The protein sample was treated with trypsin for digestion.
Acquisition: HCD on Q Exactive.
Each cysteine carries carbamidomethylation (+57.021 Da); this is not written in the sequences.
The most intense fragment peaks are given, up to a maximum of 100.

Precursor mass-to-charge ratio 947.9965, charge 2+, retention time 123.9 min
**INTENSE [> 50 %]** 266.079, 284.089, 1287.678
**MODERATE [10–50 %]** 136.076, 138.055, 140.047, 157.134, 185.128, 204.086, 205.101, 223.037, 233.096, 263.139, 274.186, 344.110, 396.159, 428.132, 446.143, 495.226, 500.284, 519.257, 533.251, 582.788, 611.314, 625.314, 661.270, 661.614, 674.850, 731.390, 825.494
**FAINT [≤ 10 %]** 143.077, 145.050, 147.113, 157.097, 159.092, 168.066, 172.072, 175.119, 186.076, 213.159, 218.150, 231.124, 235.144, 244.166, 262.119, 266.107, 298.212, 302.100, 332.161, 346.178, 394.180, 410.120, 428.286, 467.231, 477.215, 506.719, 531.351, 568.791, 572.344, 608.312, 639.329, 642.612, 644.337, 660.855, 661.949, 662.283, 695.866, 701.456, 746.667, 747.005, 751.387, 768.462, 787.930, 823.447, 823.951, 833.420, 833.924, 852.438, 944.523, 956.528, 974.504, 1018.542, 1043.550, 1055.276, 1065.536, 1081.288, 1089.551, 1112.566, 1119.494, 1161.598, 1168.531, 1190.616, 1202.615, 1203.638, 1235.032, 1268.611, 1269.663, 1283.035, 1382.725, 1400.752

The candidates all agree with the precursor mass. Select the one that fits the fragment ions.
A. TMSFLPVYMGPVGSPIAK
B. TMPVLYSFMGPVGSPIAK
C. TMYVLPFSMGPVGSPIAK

Final answer: C, TMYVLPFSMGPVGSPIAK. A count of matched b and y ions gives 8 for A, 9 for B and 17 for C.

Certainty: 0.99
Interpreted peaks: y1 (147.113); y2 (218.150); y4 (428.286); y6 (572.344); y8 (768.462); y9 (825.494); y10 (956.528); y11 (1043.550); y12 (1190.616); y13 (1287.678); y13(2+) (644.337); y14 (1400.752); b2 (233.096); b3 (396.159); b4 (495.226); b5 (608.312); b7 (852.438); y13-H2O (1269.663); y14-H2O (1382.725); y16-NH3(2+) (823.447); b4-H2O (477.215); a2 (205.101); a4 (467.231); int PFS (332.161); int MYV (394.180); Y immonium (136.076)